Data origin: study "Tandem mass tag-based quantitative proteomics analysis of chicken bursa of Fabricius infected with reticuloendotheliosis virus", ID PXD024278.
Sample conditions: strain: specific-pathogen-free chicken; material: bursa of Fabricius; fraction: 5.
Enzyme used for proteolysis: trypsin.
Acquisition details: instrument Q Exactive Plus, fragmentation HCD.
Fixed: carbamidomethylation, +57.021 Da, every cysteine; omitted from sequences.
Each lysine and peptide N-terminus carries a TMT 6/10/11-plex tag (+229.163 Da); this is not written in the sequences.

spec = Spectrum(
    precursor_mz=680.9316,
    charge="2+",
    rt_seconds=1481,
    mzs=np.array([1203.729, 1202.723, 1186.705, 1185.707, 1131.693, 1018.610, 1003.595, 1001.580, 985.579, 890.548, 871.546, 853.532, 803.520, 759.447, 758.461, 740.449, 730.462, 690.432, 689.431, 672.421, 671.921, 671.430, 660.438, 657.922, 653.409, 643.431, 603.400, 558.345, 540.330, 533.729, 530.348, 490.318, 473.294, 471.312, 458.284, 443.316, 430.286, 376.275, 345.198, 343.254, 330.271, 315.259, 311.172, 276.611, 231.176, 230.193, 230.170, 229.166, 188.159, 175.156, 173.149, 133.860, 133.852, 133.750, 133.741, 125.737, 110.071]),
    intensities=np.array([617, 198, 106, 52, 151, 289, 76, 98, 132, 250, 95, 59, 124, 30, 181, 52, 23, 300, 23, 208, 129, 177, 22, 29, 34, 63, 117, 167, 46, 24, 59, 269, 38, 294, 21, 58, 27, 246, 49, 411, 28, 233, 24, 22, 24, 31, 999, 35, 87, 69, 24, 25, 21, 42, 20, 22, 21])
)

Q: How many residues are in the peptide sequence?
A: 8 residues.

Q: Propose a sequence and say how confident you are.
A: LQSLSLNK
Match probability: 0.99
Other candidates: n/a

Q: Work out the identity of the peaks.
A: 376.275 y1, 490.318 y2, 603.400 y3, 690.432 y4, 803.520 y5, 890.548 y6, 1018.610 y7, 343.254 b1, 471.312 b2, 558.345 b3, 671.430 b4, 758.461 b5, 871.546 b6, 985.579 b7, 473.294 y2-NH3, 1001.580 y7-NH3, 540.330 b3-H2O, 740.449 b5-H2O, 853.532 b6-H2O, 315.259 a1, 443.316 a2, 530.348 a3, 643.431 a4, 730.462 a5, 671.921 prec-H2O++, 672.421 prec-NH3++, 230.170 tag ion

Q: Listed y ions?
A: y1, y2, y3, y4, y5, y6 and y7.

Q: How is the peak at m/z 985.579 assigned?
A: m/z 985.579 represents b7, namely the first 7 residues (LQSLSLN), charge 1+.

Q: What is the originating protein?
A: PDGFA associated protein 1 (PDAP1, A0A8V0ZQB9), residues 230 to 237.

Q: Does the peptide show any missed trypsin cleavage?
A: Missed sites: 0.